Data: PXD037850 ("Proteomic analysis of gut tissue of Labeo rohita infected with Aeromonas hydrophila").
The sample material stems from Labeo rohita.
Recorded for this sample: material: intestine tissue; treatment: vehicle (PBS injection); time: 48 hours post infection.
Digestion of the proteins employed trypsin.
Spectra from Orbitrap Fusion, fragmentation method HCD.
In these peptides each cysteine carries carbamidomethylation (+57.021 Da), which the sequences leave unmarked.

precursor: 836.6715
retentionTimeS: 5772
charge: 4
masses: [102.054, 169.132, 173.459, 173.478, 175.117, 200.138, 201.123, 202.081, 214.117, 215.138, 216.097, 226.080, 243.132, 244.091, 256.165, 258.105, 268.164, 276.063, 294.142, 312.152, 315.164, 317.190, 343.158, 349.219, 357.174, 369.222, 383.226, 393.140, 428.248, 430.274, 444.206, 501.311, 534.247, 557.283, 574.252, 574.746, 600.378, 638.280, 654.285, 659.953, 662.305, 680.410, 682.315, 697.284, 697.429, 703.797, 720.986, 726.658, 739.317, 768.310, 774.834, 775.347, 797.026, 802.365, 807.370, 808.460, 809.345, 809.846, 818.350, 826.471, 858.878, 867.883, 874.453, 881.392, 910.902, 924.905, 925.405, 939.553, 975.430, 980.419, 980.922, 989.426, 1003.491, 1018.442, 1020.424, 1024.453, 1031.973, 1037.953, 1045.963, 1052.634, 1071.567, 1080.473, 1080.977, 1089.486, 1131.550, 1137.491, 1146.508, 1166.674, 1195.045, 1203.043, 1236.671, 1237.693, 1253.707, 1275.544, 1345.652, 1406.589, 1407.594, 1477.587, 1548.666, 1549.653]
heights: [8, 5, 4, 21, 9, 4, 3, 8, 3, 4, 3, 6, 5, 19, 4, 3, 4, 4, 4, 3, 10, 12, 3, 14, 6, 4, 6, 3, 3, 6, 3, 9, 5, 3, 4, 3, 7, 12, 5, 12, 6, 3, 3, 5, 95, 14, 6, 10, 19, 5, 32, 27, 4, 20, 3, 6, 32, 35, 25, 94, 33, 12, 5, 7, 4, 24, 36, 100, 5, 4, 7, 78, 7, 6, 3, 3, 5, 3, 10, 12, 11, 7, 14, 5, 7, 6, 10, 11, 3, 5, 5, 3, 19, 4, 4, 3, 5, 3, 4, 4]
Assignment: DDISHEALHEQMAASVNEISNLIEPVAIAAR
Conf.: 99%
Runners-up: none
PTMs: none | Chemical formula: C142H231N41O50S | Mass error: +1.6 ppm | Share of listed intensity explained: 83% | Bond coverage: 23 of 30 | Stretches of unproven order: D1-A7
Ions assigned:
m/z 102.05: imm E
m/z 175.12: y1
m/z 201.12: internal-IS
m/z 202.08: internal-SN
m/z 214.12: internal-VN
m/z 215.14: internal-EI-28
m/z 216.10: internal-NE-28
m/z 226.08: internal-NE-18
m/z 243.13: internal-EI
m/z 244.09: internal-NE
m/z 256.17: internal-AIA
m/z 258.11: internal-EQ
m/z 268.16: internal-PVA
m/z 315.16: internal-ISN
m/z 317.19: y3
m/z 343.16: internal-VNE
m/z 349.22: y7^2+
m/z 357.17: internal-NEI
m/z 428.25: internal-ISNL
m/z 430.27: y4
m/z 444.21: internal-NEIS
m/z 501.31: y5
m/z 574.25: b10^2+
m/z 600.38: y6
m/z 638.28: b11^2+
m/z 659.95: b18^3+
m/z 697.43: y7
m/z 703.80: b12^2+
m/z 726.66: b20^3+
m/z 739.32: b13^2+
m/z 768.31: b7
m/z 774.83: b14^2+
m/z 802.37: b22^3+
m/z 808.46: y8-18
m/z 809.35: b15-18^2+
m/z 809.85: b15-18^2+ isotope
m/z 818.35: b15^2+
m/z 826.47: y8
m/z 858.88: b16-18^2+
m/z 867.88: b16^2+
m/z 881.39: b8
m/z 924.91: b17^2+
m/z 925.41: b17^2+ isotope
m/z 939.55: y9
m/z 980.42: b18-18^2+
m/z 980.92: b18-18^2+ isotope
m/z 989.43: b18^2+
m/z 1018.44: b9
m/z 1045.96: b19^2+
m/z 1052.63: y10
m/z 1080.47: b20-18^2+
m/z 1080.98: b20-17^2+
m/z 1089.49: b20^2+
m/z 1137.49: b21-18^2+
m/z 1146.51: b21^2+
m/z 1166.67: y11
m/z 1203.04: b22^2+
m/z 1253.71: y12
m/z 1275.54: b11
m/z 1406.59: b12
m/z 1407.59: b12 isotope
m/z 1548.67: b14